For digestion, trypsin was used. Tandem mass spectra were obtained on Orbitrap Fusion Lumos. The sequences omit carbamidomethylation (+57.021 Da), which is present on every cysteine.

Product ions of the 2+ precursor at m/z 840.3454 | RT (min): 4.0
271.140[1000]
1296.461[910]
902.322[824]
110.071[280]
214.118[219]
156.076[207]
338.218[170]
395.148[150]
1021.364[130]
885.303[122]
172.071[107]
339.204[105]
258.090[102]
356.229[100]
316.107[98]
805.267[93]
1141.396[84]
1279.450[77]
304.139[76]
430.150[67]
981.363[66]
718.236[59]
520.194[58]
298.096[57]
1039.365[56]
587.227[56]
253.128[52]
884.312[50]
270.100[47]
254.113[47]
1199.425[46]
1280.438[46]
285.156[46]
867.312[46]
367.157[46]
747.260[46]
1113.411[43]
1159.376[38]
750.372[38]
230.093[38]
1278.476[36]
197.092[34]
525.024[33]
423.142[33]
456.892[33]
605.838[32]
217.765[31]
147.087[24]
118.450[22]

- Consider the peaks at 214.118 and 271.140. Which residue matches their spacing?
  A difference of 57.022 is observed; it matches glycine (G), residue mass 57.021.

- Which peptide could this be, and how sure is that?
  VNGIPCHPSCQNCH
Certainty: confident
Close rivals: -

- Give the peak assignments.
  156.076 [y1]; 316.107 [y2]; 430.150 [y3]; 718.236 [y5]; 805.267 [y6]; 902.322 [y7]; 520.194 [y8 2+]; 1199.425 [y9]; 1296.461 [y10]; 214.118 [b2]; 271.140 [b3]; 298.096 [y2-H2O]; 884.312 [y7-H2O]; 885.303 [y7-NH3]; 1021.364 [y8-H2O]; 1279.450 [y10-NH3]; 197.092 [b2-NH3]; 253.128 [b3-H2O]; 254.113 [b3-NH3]; 172.071 [internal-NG]; 230.093 [internal-PC-CO]; 258.090 [internal-PC]; 285.156 [internal-NGI]; 395.148 [internal-PCH]; 587.227 [internal-PSCQN]; 110.071 [Imm-H]

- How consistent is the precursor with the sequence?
  Calculated m/z 840.3454 implies an error of 0.0 ppm.

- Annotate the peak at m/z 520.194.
  You are looking at y8 2+ at m/z 520.194, which corresponds to the last 8 residues (HPSCQNCH), charge 2+.

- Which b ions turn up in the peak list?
  b2 and b3.